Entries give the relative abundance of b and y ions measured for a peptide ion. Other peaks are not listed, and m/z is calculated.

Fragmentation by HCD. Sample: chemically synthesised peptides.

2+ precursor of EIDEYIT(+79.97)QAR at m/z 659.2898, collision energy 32
175.119 100 y1
243.134 33 b2
246.156 36 y2
358.161 22 b3
374.215 36 y3
416.192 13 y6^2
487.203 15 b4
555.229 27 y4
650.267 11 b5
668.313 25 y5
831.376 59 y6
960.419 37 y7
1075.446 66 y8

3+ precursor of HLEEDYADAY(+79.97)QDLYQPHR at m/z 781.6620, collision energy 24
175.119 11 y1
251.150 20 b2
409.231 100 y3
537.289 36 y4
624.262 19 b5
644.232 6 b10^2
650.280 9 y9^2
685.798 11 y10^2
700.353 38 y5
743.312 7 y11^2
765.775 49 b12^2
787.326 12 b6
813.437 10 y6
822.317 18 b13^2
858.363 27 b7
928.464 29 y7
973.390 31 b8
982.397 9 y15^2
1044.427 32 b9
1046.918 17 y16^2
1056.522 10 y8
1084.933 21 b17^2
1103.460 19 y17^2
1287.457 20 b10
1530.542 10 b12

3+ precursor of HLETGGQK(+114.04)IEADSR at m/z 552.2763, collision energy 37
175.119 9 y1
251.150 37 b2
262.151 100 y2
362.175 14 b7^2
377.178 7 y3
380.193 11 b3
448.215 26 y4
466.743 2 y7^2
481.241 6 b4
483.244 6 b8^2
538.262 8 b5
577.258 88 y5
595.283 15 b6
638.318 1 y11^2
690.342 66 y6
723.342 34 b7
932.480 12 y7
965.480 3 b8
1174.581 1 y10

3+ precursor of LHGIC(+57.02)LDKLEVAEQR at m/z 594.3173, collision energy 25
175.119 3 y1
251.150 42 b2
303.178 11 y2
308.172 5 b3
421.256 4 b4
422.730 2 y7^2
432.220 5 y3
469.250 5 b8^2
486.777 7 y8^2
503.257 15 y4
525.792 9 b9^2
544.291 2 y9^2
581.286 3 b5
590.313 13 b10^2
600.833 2 y10^2
602.326 22 y5
639.847 6 b11^2
675.366 2 b12^2
680.848 11 y11^2
694.370 4 b6
731.368 25 y6
737.390 5 y12^2
739.887 3 b13^2
765.901 100 y13^2
809.397 9 b7
834.430 4 y14^2
844.452 12 y7
937.492 4 b8
972.547 2 y8
1087.574 1 y9

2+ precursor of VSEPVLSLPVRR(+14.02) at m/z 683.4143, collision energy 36
187.108 7 b2
189.135 31 y1
316.150 2 b3
371.240 4 y6^2
413.203 5 b4
427.782 5 y7^2
512.271 4 b5
525.843 100 y9^2
541.357 11 y4
590.364 11 y10^2
625.356 1 b6
633.880 15 y11^2
654.441 4 y5
741.473 12 y6
854.557 7 y7
953.625 3 y8
1050.678 8 y9
1177.694 6 b11

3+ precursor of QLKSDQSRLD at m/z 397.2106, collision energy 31
134.045 20 y1
242.150 2 b2
247.129 7 y2
286.656 2 b5^2
403.230 21 y3
472.251 5 b8^2
474.741 11 y8^2
490.262 100 y4
531.283 3 y9^2
572.304 22 b5
618.321 30 y5
733.348 12 y6
820.380 37 y7
948.474 3 y8

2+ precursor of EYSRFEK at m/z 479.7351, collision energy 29
147.113 58 y1
276.155 7 y2
293.113 5 b2
333.682 3 y5^2
415.214 38 y6^2
423.224 9 y3
536.246 10 b4
579.325 7 y4
666.357 100 y5
683.315 11 b5
812.357 69 b6
829.420 27 y6

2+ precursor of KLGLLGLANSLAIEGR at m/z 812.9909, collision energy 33
175.119 14 y1
232.140 38 y2
242.186 14 b2
299.208 10 b3
361.183 19 y3
412.292 26 b4
474.267 12 y4
525.376 27 b5
545.304 18 y5
582.397 9 b6
607.349 2 y12^2
658.388 9 y6
695.481 14 b7
745.420 16 y7
748.943 2 y15^2
766.519 8 b8
859.463 29 y8
880.561 3 b9
930.500 59 y9
967.594 2 b10
1043.584 18 y10
1080.678 2 b11
1100.606 100 y11
1151.715 3 b12
1213.690 50 y12
1264.799 2 b13
1326.774 6 y13
1383.795 21 y14
1393.841 1 b14
1496.880 3 y15